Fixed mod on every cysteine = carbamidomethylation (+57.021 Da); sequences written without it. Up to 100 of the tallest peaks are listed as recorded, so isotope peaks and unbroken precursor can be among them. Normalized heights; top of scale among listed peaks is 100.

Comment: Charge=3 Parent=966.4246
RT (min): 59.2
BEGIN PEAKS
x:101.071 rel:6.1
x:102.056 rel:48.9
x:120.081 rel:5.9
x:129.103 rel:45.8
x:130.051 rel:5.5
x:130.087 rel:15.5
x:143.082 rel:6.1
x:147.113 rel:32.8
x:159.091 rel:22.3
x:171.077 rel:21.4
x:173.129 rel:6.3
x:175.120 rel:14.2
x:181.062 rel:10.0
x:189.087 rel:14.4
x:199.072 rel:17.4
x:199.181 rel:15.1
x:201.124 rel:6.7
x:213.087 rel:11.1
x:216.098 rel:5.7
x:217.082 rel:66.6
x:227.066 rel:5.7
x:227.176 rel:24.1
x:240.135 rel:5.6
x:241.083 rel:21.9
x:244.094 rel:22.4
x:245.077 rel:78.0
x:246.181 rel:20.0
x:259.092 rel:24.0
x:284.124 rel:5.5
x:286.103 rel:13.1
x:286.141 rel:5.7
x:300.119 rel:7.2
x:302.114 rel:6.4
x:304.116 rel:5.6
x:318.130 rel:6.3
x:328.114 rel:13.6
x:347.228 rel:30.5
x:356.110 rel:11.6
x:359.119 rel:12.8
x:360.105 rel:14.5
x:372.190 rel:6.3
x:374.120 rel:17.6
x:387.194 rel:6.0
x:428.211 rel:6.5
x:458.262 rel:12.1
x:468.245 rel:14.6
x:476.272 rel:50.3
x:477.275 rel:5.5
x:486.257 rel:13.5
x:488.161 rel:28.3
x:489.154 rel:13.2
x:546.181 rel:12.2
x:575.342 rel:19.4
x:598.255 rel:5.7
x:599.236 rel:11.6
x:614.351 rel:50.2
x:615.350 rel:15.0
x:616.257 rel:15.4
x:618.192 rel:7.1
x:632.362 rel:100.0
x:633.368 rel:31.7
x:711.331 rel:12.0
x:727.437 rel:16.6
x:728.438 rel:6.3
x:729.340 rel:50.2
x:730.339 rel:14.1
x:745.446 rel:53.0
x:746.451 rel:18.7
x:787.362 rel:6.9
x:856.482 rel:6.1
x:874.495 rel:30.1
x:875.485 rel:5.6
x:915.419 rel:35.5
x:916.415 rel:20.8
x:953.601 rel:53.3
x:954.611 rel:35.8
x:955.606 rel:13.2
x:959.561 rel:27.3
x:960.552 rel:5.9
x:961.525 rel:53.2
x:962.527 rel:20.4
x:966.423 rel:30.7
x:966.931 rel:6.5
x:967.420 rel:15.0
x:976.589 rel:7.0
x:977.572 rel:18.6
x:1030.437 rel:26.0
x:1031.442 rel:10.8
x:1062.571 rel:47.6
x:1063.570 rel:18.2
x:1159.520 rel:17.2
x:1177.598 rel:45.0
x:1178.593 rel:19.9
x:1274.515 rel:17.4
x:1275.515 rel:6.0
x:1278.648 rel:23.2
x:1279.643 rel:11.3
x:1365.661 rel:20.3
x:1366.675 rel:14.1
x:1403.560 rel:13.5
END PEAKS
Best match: DENEKIWDEDEESTDTSEIGVETVK
Assignment confidence: 0.99
Molecular formula: C120H185N29O54
Calculated monoisotopic mass: 2896.2622 Da
Error: -3.5 ppm
Matched intensity: 79%
What each peak is:
102.056	imm(E)
129.103	y(1)-H2O
130.087	y(1)-NH3
147.113	y(1)
159.091	imm(W)
171.077	int ST-H2O
173.129	int TV-CO
189.087	int ST
201.124	int TV
216.098	int EN-CO
217.082	a(2)
227.066	b(2)-H2O
241.083	int EE-H2O
244.094	int EN
245.077	b(2)
246.181	y(2)
259.092	int EE
286.103	int STD-H2O
286.141	int GVE
300.119	b(5)-NH3(2+)
302.114	int WD
304.116	int STD
318.130	int EST
347.228	y(3)
356.110	int EDE-H2O
359.119	b(3)
360.105	int DED
372.190	int NEK
374.120	int EDE
458.262	y(4)-H2O
476.272	y(4)
477.275	y(4)+i
488.161	b(4)
546.181	int WDED
575.342	y(5)
598.255	b(5)-H2O
599.236	b(5)-NH3
614.351	y(6)-H2O
615.350	y(6)-H2O+i
616.257	b(5)
632.362	y(6)
633.368	y(6)+i
711.331	b(6)-H2O
727.437	y(7)-H2O
728.438	y(7)-H2O+i
729.340	b(6)
730.339	b(6)+i
745.446	y(7)
746.451	y(7)+i
856.482	y(8)-H2O
874.495	y(8)
915.419	b(7)
916.415	b(7)+i
961.525	y(9)
962.527	y(9)+i
966.423	prec(3+)
1030.437	b(8)
1031.442	b(8)+i
1062.571	y(10)
1063.570	y(10)+i
1177.598	y(11)
1178.593	y(11)+i
1274.515	b(10)
1275.515	b(10)+i
1278.648	y(12)
1279.643	y(12)+i
1365.661	y(13)
1366.675	y(13)+i
1403.560	b(11)

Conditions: The sample originates from Homo sapiens. Recorded for this sample: material: kidney tissue; method: LC-MS/MS, Q Exactive HF. Peptides were produced with trypsin as the protease. Fragmentation was done with HCD.